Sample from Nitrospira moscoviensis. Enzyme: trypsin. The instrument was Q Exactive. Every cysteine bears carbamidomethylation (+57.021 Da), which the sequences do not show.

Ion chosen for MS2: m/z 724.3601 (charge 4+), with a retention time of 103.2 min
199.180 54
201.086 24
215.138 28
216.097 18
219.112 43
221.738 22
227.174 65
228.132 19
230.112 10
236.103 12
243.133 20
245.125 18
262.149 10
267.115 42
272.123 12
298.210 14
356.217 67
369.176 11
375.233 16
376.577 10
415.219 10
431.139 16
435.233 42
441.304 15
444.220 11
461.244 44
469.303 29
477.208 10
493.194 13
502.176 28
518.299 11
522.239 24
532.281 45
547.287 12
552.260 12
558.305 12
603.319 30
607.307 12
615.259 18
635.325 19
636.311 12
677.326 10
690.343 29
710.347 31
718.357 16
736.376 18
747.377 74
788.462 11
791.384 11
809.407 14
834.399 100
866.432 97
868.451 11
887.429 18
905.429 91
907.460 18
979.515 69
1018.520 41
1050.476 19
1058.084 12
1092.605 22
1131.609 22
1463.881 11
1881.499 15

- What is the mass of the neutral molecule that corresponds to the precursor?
  Neutral mass = 4 × (m/z − 1.00728) = 2893.411 Da.

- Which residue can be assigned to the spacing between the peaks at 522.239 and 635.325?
  With a residue mass of 113.084, leucine or isoleucine (L/I) matches the gap of 113.086.

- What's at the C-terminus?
  Arginine, R.

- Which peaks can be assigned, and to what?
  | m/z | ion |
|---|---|
| 216.097 | int. ASG |
| 228.132 | int. GGL |
| 230.112 | int. SAA |
| 245.125 | y2-NH3 |
| 262.149 | y2 |
| 267.115 | a2 |
| 272.123 | int. AEA |
| 298.210 | int. AII |
| 415.219 | int. LTAE |
| 431.139 | int. DDAE |
| 444.220 | y4-NH3 |
| 461.244 | y4 |
| 522.239 | b5 |
| 532.281 | y5 |
| 603.319 | y6 |
| 635.325 | b6 |
| 690.343 | y7 |
| 718.357 | b7-H2O |
| 736.376 | b7 |
| 747.377 | y8 |
| 834.399 | y9 |
| 887.429 | y10-H2O |
| 905.429 | y10 |
| 1018.520 | y11 |
| 1050.476 | b10 |
| 1131.609 | y12 |

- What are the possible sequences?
  YMGGLLTAENVDDAEAIIIASGSAAAQSR
P(correct): 99%

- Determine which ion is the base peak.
  m/z 834.399 is y9: the last 9 residues (SGSAAAQSR), charge 1+.